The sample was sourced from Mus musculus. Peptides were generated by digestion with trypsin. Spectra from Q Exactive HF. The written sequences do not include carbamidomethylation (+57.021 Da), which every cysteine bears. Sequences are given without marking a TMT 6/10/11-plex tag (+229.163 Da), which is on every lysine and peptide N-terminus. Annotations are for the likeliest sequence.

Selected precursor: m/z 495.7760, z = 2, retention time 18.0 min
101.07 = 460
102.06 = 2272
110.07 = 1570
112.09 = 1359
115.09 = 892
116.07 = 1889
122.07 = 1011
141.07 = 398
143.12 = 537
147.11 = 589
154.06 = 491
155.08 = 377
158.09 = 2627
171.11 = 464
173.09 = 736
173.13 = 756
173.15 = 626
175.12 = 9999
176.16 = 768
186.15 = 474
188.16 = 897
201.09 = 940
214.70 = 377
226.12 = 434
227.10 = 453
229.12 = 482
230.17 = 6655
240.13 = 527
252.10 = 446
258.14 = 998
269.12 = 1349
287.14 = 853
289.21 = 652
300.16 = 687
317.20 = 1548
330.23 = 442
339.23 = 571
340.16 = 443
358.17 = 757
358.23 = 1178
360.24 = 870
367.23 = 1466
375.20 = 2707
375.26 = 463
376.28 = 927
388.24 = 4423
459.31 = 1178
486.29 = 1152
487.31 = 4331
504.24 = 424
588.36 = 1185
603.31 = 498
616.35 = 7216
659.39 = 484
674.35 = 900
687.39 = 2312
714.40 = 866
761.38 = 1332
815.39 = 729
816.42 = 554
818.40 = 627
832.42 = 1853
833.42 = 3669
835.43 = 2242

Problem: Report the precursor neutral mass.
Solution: Take the m/z, subtract 1.00728, multiply what remains by 2, and you get 989.537 Da.

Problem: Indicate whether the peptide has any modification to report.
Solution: No modifications to list.

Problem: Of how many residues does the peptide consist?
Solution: Residues: 7.

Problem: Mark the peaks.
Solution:
175.12,y_1 +R
375.20,y_3 +AE
504.24,y_4 +E
603.31,y_5 +V
674.35,y_6 +A
317.20,b_1 +S
388.24,b_2 +A
487.31,b_3 +V
616.35,b_4 +E
687.39,b_5 +A
158.09,y_1-NH3
287.14,y_2-NH3
358.17,y_3-NH3
289.21,a_1
360.24,a_2
459.31,a_3
588.36,a_4
659.39,a_5
143.12,int. AV-CO
171.11,int. AV
173.09,int. EA-CO
201.09,int. EA
229.12,int. VE
300.16,int. AVE
102.06,immonium E
112.09,immonium R-NH3
230.17,whole tag

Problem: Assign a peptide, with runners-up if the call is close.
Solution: SAVEAER
Confidence: 99%

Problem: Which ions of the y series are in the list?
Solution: y1, y3, y4, y5 and y6.

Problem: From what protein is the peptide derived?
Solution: Dolichyl-diphosphooligosaccharide--protein glycosyltransferase subunit 1 (Rpn1, Q91YQ5), residues 566 to 572.

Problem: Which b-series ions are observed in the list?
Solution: b1, b2, b3, b4 and b5.